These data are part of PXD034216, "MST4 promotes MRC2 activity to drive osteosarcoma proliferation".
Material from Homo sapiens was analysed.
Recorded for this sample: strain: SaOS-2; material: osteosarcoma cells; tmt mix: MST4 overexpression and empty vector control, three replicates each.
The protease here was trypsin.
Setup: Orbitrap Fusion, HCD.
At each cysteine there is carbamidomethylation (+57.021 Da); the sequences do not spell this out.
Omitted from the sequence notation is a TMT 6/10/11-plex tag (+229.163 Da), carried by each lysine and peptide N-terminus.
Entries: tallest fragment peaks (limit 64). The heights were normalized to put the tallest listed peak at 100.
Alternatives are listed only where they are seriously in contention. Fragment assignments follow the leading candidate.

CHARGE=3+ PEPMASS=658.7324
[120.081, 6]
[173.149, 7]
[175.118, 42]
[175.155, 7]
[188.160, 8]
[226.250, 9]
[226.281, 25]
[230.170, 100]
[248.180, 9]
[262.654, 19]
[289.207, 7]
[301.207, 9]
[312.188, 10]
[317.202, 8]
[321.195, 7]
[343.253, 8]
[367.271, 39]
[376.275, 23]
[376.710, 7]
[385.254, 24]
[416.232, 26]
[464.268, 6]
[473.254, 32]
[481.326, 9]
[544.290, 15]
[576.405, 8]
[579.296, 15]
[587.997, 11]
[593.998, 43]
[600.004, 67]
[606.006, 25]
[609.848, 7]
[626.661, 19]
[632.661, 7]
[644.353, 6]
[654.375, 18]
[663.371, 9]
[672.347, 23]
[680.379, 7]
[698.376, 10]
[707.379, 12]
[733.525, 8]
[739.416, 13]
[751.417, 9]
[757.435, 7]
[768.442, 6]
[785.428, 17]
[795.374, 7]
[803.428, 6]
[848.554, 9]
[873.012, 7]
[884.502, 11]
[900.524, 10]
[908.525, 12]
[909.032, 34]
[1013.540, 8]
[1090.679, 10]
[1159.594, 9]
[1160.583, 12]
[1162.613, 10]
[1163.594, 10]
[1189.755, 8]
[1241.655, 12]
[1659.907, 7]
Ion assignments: 230.170 (tag ion); 301.207 (b1); 367.271 (y2^2); 376.275 (y1); 416.232 (b2); 481.326 (y4^2); 544.290 (b3); 644.353 (a4); 672.347 (b4); 733.525 (y2); 757.435 (a5); 785.428 (b5); 848.554 (y3); 884.502 (b6); 1013.540 (b7); 1090.679 (y5); 1189.755 (y6); 1241.655 (b9)
Likeliest peptide: ADQQLVEIDKK [99%]
PTMs: only the fixed ones
Chemical formula: C79[13C]12H155N18[15N]3O26
Mass error: -0.6 ppm
Explained intensity: 34%
Cleavages seen: 10 of 10
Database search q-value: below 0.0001
Organism: Homo sapiens
Neutral mass: 1973.175 Da